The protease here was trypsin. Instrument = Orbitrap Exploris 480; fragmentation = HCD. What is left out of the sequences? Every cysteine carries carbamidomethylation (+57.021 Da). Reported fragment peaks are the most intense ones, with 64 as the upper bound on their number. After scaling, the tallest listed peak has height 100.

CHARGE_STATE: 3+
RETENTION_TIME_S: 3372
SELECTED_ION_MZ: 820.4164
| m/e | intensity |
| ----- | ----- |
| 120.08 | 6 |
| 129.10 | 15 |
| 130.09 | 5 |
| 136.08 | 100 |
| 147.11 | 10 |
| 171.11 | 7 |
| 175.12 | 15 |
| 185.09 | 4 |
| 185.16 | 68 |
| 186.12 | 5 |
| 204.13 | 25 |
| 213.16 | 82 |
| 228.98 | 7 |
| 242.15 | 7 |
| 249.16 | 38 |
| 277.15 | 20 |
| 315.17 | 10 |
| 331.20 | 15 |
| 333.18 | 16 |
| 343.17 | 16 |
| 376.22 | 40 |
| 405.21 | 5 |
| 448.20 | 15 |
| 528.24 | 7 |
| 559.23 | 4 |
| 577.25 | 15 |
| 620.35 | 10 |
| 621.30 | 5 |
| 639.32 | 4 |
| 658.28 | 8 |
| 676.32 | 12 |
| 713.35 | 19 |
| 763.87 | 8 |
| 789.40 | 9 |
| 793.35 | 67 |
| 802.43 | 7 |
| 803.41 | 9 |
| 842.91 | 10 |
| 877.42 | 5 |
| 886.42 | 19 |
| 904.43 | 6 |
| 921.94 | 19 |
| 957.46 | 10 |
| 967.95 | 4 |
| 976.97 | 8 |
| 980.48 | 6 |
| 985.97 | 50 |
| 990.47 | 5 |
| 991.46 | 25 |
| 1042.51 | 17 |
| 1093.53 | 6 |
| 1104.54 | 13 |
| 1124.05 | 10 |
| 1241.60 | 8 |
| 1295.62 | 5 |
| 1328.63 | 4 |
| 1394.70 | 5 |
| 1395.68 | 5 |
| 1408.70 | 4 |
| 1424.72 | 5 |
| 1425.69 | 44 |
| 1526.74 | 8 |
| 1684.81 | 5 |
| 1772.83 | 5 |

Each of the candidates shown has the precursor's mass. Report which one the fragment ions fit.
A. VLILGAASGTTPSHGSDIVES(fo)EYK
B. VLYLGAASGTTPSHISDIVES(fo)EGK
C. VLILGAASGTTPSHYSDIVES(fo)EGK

B. Ion types: b and y; matched: 3 for A, 27 for B and 11 for C.

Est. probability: 90%
Identified fragments: 129.10: y1-H2O | 130.09: y1-NH3 | 136.08: imm. Y | 147.11: y1 | 171.11: int(LG) | 185.09: int(PS) | 185.16: a2 | 186.12: y2-H2O | 204.13: y2 | 213.16: b2 | 242.15: int(LGA) | 249.16: int(LY-CO) | 277.15: int(LY) | 315.17: y3-H2O | 333.18: y3 | 376.22: b3 | 448.20: y4 | 559.23: y5-H2O | 577.25: y5 | 621.30: y11(2+) | 676.32: y6 | 713.35: y13(2+) | 763.87: y14(2+) | 789.40: y7 | 842.91: y16(2+) | 877.42: y17-H2O(2+) | 886.42: y17(2+) | 904.43: y8 | 921.94: y18(2+) | 957.46: y19(2+) | 976.97: y20-H2O(2+) | 985.97: y20(2+) | 991.46: y9 | 1042.51: y21(2+) | 1104.54: y10 | 1124.05: y22(2+) | 1241.60: y11 | 1328.63: y12 | 1425.69: y13 | 1526.74: y14 | 1684.81: y16